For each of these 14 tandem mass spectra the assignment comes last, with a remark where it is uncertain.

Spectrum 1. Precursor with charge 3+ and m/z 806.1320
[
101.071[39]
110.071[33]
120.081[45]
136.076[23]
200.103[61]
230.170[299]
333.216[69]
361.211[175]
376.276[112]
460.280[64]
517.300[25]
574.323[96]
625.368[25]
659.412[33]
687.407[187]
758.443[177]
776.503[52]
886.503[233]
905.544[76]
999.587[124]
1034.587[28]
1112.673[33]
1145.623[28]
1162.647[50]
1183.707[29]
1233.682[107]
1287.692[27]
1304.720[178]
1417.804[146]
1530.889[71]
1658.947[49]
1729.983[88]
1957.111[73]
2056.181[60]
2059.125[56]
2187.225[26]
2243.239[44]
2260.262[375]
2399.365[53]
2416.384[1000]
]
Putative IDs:
- [+229.1629]-MVGGIAQIIAAQEEMLRK[+229.1629]	0.99
Interpreted peaks:
y1	376.276
y4	776.503
y5	905.544
y6	1034.587
y7	1162.647
y8	1233.682
y9	1304.720
y10	1417.804
y11	1530.889
y12	1658.947
y13	1729.983
y16	1957.111
y17	2056.181
b1	361.211
b2	460.280
b3	517.300
b4	574.323
b5	687.407
b6	758.443
b7	886.503
b8	999.587
b9	1112.673
b10	1183.707
y7-17	1145.623
y9-17	1287.692
a1	333.216
a5	659.412
prec	2416.384
int(AQ)	200.103
Q immonium	101.071
whole tag	230.170

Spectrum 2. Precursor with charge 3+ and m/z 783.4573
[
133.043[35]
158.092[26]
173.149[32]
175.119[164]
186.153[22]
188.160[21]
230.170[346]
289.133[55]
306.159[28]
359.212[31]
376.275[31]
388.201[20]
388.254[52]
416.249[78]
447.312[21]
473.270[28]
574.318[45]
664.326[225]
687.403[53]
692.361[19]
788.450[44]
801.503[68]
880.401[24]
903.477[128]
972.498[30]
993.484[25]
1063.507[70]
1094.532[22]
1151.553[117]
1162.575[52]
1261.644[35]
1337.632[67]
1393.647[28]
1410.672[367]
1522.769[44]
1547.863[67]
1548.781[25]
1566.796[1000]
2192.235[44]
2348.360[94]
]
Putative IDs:
- [+229.1629]-EWFLQAAK[+229.1629]DPSAVAK[+229.1629]	0.90
Interpreted peaks:
y1	376.275
y2	447.312
y6	801.503
b1	359.212
b3	692.361
b9	1547.863
prec	2348.360
whole tag	230.170

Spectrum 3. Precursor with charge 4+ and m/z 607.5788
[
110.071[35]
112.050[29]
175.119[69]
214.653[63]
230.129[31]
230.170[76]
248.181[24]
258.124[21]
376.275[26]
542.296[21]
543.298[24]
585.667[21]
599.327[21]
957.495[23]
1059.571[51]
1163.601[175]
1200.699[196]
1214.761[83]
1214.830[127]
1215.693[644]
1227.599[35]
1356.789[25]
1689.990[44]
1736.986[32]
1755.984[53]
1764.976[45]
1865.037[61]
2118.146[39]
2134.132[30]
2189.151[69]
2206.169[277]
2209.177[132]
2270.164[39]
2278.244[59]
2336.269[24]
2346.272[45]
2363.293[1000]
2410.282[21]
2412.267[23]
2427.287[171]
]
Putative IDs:
- [+229.1629]-QQELK[+229.1629]DVGHRDQM[+15.9949]AAAR	0.90
Interpreted peaks:
y1	175.119
y11	1227.599
b6	1200.699
b8	1356.789
b11	1764.976
y6-64	599.327
y11-64	1163.601
b15-64	2118.146
a11	1736.986
prec	2427.287
H immonium	110.071
whole tag	230.170

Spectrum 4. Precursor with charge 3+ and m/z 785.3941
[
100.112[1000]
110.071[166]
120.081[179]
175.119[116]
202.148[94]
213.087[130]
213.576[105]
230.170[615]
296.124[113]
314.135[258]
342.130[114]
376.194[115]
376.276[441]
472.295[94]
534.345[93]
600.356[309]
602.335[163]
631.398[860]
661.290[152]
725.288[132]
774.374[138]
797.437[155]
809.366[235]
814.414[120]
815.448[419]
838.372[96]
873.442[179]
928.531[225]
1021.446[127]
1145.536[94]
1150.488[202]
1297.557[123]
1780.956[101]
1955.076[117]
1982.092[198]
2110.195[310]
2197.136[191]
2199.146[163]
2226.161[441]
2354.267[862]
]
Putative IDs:
- [+229.1629]-ELQSQISDTSVVLSM[+15.9949]DNSR	0.90
Interpreted peaks:
y1	175.119
y3	376.194
y6	725.288
y7	838.372
b2	472.295
b3	600.356
b5	815.448
b6	928.531
y6-64	661.290
y7-64	774.374
y8-64	873.442
b5-18	797.437
whole tag	230.170

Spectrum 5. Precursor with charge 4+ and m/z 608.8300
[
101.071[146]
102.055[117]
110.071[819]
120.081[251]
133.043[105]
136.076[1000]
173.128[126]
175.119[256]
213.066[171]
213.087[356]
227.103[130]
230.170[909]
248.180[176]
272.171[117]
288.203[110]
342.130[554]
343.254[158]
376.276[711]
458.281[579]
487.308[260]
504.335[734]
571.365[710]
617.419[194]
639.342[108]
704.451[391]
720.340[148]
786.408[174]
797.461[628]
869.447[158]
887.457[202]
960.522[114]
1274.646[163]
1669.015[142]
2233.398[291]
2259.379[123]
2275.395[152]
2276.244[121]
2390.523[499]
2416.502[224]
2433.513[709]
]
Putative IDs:
- [+229.1629]-IDLPEYQGEPDEISIQK[+229.1629]	0.99
Interpreted peaks:
y1	376.276
y2	504.335
y3	617.419
y4	704.451
b1	343.254
b2	458.281
b3	571.365
b5	797.461
b6	960.522
b9	1274.646
y2-17	487.308
int(PD)	213.087
int(PE)	227.103
int(EPD)	342.130
Q immonium	101.071
E immonium	102.055
Y immonium	136.076
whole tag	230.170

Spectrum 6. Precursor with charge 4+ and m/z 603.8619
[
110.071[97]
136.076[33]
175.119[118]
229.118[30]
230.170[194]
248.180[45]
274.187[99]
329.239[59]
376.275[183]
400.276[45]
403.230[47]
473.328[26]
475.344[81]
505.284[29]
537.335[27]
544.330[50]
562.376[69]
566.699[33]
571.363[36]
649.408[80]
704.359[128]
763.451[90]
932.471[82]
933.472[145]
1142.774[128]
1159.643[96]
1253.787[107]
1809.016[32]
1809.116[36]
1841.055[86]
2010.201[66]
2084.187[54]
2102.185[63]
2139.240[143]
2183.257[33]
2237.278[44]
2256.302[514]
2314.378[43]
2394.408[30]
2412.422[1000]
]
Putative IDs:
- [+229.1629]-VIEPLK[+229.1629]DFHK[+229.1629]DEVR	0.90
Interpreted peaks:
y1	175.119
y2	274.187
y3	403.230
y7	1159.643
y13	2084.187
b1	329.239
b3	571.363
b7	1253.787
b11	2010.201
b12	2139.240
prec	2412.422
H immonium	110.071
whole tag	230.170

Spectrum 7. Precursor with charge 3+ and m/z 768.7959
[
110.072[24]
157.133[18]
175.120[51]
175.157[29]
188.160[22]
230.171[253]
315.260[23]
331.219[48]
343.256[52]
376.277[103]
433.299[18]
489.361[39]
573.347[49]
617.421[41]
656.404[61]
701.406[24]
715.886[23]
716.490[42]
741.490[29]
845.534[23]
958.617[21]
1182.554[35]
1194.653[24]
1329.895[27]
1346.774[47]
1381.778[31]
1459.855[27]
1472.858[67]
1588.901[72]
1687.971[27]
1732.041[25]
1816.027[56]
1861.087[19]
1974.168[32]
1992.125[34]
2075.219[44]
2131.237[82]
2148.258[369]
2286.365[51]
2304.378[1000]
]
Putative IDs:
- [+229.1629]-TLEQSNSK[+229.1629]LEVQIK[+229.1629]	0.99
Interpreted peaks:
y1	376.277
y2	489.361
y3	617.421
y4	716.490
y5	845.534
y6	958.617
y11	1732.041
y12	1861.087
y13	1974.168
b1	331.219
b3	573.347
b4	701.406
b8	1346.774
b9	1459.855
b10	1588.901
b11	1687.971
b12	1816.027
prec	2304.378
whole tag	230.171

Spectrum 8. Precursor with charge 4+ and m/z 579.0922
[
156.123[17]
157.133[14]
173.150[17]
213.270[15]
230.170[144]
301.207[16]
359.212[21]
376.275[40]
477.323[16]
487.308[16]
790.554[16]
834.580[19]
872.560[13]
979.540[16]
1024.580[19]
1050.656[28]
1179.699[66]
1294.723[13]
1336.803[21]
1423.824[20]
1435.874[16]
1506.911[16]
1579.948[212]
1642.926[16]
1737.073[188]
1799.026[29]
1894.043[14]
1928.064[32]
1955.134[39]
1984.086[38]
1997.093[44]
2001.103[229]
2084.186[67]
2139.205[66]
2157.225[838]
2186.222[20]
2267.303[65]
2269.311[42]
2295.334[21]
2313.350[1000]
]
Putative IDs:
- [+229.1629]-EGVK[+229.1629]FDESEK[+229.1629]TK[+229.1629]	0.90
Interpreted peaks:
y1	376.275
y2	477.323
y3	834.580
y5	1050.656
y6	1179.699
y7	1294.723
y11	1955.134
b1	359.212
b4	872.560
a3	487.308
prec	2313.350
whole tag	230.170

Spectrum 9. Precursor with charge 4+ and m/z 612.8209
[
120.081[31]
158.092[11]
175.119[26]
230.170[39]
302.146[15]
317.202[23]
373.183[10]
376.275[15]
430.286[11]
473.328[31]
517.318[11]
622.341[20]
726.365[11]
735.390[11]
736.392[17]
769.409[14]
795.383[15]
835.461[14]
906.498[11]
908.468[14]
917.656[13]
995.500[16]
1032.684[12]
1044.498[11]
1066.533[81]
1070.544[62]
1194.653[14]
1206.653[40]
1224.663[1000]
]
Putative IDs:
- [+229.1629]-FFDSFGNLSSASAIMGNPK[+229.1629]	0.60
Interpreted peaks:
y1	376.275
y2	473.328
b4	726.365
b7	1044.498
F immonium	120.081
whole tag	230.170

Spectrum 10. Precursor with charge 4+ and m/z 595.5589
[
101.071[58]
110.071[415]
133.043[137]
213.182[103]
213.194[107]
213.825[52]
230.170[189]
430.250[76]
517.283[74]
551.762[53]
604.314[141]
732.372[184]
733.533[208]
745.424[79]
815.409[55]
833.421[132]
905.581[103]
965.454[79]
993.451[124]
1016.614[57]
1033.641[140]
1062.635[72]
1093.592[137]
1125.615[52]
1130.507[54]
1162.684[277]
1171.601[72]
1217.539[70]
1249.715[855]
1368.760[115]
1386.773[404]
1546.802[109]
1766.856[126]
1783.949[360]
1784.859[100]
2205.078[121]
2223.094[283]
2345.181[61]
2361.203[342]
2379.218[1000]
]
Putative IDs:
- [+229.1629]-AESSQTC[+57.0215]HSEQGDK[+229.1629]K[+229.1629]	0.99
Interpreted peaks:
y2	733.533
y4	905.581
y5	1033.641
y6	1162.684
y7	1249.715
y8	1386.773
y9	1546.802
b2	430.250
b3	517.283
b4	604.314
b5	732.372
b6	833.421
b7	993.451
b8	1130.507
b9	1217.539
y5-17	1016.614
y8-18	1368.760
b6-18	815.409
a7	965.454
prec	2379.218
Q immonium	101.071
H immonium	110.071
C(cam) immonium	133.043
whole tag	230.170

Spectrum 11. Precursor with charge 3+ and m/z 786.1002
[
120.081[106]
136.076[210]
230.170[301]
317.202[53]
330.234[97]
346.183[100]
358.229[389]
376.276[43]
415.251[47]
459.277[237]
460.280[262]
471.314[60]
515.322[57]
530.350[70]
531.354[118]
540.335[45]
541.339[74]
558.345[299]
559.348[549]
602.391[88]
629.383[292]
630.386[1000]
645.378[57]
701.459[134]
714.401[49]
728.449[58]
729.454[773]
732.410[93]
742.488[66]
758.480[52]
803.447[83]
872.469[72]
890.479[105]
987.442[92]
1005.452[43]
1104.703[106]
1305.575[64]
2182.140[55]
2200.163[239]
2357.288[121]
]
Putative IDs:
- [+229.1629]-SIAEEQYSDLEK[+229.1629]EK[+229.1629]	0.60
Interpreted peaks:
y1	376.276
y5	1104.703
b1	317.202
y7-17^2+	645.378
Y immonium	136.076
whole tag	230.170

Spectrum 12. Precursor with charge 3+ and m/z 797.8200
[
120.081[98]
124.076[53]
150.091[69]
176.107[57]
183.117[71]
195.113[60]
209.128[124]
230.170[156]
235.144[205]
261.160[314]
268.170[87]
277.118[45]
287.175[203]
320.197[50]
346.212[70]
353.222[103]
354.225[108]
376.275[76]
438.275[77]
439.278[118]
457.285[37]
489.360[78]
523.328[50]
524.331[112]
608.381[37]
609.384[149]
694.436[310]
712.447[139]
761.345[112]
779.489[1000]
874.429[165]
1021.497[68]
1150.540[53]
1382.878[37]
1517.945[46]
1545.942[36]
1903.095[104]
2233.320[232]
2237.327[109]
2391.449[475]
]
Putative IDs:
- [+229.1629]-K[+229.1629]K[+229.1629]FAYGYIEDLK[+229.1629]	0.90
Interpreted peaks:
y1	376.275
y2	489.360
b6	1382.878
b7	1545.942
b10	1903.095
a7	1517.945
prec	2391.449
F immonium	120.081
whole tag	230.170

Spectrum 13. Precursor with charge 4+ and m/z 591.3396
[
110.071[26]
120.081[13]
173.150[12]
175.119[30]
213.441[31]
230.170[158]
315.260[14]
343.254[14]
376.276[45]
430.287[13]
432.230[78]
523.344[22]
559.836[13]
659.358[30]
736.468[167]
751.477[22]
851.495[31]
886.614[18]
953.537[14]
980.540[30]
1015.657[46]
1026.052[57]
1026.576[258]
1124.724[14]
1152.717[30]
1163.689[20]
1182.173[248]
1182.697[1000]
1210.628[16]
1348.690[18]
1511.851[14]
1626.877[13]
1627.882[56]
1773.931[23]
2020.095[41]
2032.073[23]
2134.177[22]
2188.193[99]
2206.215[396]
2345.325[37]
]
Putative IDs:
- [+229.1629]-LSVK[+229.1629]EHTEEDFK[+229.1629]GR	0.99
Interpreted peaks:
y1	175.119
y4	736.468
y5	851.495
y6	980.540
y8	1210.628
y13	2020.095
b1	343.254
b2	430.287
b4	886.614
b5	1015.657
b6	1152.717
b9	1511.851
b10	1626.877
b11	1773.931
a1	315.260
a6	1124.724
H immonium	110.071
F immonium	120.081
whole tag	230.170

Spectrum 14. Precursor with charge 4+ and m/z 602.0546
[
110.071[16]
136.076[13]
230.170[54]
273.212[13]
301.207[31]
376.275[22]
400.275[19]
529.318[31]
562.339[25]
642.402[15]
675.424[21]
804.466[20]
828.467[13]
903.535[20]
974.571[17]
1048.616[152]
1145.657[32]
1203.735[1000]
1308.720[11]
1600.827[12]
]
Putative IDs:
- [+229.1629]-ASVEK[+229.1629]GDYYEAHQMYR	0.90
Interpreted peaks:
b1	301.207
b7	1145.657
b8	1308.720
b10	1600.827
a1	273.212
H immonium	110.071
Y immonium	136.076
whole tag	230.170

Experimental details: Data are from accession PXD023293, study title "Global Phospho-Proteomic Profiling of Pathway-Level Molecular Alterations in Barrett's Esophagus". Organism: Homo sapiens. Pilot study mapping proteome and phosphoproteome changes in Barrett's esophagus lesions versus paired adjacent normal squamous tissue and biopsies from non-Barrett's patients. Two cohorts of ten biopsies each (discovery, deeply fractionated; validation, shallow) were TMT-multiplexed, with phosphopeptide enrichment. Digested with trypsin. The instrument used was Q Exactive HF-X. Multiply charged fragments may be listed at their singly charged m/z, since the data were charge-deconvoluted.